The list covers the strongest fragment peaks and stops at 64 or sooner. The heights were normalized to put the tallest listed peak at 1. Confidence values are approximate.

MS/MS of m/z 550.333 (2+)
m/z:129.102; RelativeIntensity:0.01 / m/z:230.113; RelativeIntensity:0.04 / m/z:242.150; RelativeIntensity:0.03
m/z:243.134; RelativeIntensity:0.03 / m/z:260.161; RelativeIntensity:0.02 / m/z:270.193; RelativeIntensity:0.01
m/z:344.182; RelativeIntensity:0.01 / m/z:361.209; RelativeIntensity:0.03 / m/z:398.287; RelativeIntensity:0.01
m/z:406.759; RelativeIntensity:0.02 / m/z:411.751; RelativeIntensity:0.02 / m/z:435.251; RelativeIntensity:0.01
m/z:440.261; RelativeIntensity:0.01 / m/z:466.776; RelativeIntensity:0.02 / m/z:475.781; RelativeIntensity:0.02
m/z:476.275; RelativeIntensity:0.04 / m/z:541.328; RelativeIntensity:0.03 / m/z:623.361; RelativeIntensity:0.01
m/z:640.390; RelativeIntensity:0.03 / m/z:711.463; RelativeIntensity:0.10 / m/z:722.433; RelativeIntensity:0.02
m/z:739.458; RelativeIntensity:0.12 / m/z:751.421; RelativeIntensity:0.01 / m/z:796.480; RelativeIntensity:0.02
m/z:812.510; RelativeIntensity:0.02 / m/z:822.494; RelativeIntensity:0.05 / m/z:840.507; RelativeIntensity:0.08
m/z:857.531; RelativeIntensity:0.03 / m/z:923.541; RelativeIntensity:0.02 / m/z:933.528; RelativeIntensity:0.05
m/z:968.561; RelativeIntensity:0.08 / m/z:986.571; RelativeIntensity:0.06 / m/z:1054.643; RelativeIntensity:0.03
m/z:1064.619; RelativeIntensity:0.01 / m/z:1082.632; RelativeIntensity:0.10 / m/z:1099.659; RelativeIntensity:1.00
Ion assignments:
242.150 → y2-H2O
243.134 → y2-NH3
260.161 → y2
270.193 → b2
344.182 → y3-NH3
361.209 → y3
398.287 → b3
411.751 → b7-H2O++
475.781 → b8-H2O++
476.275 → b8-NH3++
541.328 → p-H2O++
623.361 → b5-NH3
640.390 → b5
711.463 → a6
722.433 → b6-NH3
739.458 → b6
812.510 → a7
822.494 → b7-H2O
840.507 → b7
968.561 → b8
1099.659 → p
Best candidate: RLKNQVTQL
ID confidence: 99%
Other contenders: -
Modified residues: none
Formula: C47H86N16O14
Intensity explained: 80%
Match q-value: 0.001
Protein: C-1-tetrahydrofolate synthase, cytoplasmic (MTHFD1, P11586)
Location: 19-27
Protein's organism: Homo sapiens
Precursor neutral mass: 1098.651 Da

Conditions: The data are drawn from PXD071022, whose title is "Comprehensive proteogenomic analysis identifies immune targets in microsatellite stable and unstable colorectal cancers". Source species: Homo sapiens. HLA class I immunopeptidomics of primary colorectal tumours was combined with matched RNA-seq. The aim was to find tumour-associated and aberrantly expressed tumour-specific antigens, and to test whether microsatellite-stable tumours are antigen poor compared with microsatellite-unstable ones. Each tumour gave one immunoprecipitation, injected twice. Experimental condition: material: primary tumor tissue (colon); clinical group: colorectal adenocarcinoma; extract: HLA class I peptides (W6/32 immunoprecipitation). The peptides under study were measured in the absence of a protease digestion step. Source instrument: Orbitrap Ascend.